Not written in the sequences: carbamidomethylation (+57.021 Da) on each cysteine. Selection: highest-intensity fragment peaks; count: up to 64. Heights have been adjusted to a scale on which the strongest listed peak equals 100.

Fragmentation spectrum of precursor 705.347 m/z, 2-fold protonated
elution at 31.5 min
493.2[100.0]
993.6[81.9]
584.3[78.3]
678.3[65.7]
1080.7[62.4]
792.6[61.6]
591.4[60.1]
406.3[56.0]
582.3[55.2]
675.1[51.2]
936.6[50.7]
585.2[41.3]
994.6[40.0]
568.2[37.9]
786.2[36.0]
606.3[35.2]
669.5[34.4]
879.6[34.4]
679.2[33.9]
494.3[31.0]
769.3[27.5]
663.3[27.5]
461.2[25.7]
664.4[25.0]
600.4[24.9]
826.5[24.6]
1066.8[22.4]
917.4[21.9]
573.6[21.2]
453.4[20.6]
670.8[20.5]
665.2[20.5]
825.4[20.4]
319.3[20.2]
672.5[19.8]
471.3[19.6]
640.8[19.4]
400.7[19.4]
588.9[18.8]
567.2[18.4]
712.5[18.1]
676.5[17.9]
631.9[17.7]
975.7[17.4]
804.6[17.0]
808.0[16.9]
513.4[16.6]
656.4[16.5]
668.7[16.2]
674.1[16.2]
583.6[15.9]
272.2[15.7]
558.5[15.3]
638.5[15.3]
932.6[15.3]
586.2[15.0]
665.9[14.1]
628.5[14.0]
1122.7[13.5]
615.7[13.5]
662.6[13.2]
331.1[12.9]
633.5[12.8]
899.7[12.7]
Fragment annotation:
- y3, 319.3
- y4, 406.3
- y5, 493.2
- y5 M+1, 494.3
- b6-H2O, 513.4
- y13 2+, 591.4
- b7-H2O, 600.4
- y6, 606.3
- y8, 792.6
- b9, 804.6
- y9, 879.6
- b10-H2O, 899.7
- b10, 917.4
- y10, 936.6
- y11, 993.6
- y11 M+1, 994.6
- y12, 1080.7
Suggested sequence: LDTSGGSVSLSSSGR, 0.99
Modified residues: none | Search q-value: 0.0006 | Protein: Apolipoprotein B (APOB, A0A8V0XV56) | Residues: 1667-1681 | Organism: Gallus gallus

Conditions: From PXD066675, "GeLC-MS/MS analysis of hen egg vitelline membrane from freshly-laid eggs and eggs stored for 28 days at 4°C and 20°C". Organism: Gallus gallus. Experimental condition: strain: Lohmann Tradition laying hens; material: egg vitelline membrane; time: 28 days storage; treatment: storage at 20 °C. Enzyme used for proteolysis: trypsin. The mass spectrometer used for acquisition was LTQ Orbitrap Velos. Fragments were measured at unit resolution, so match them within 0.5 m/z.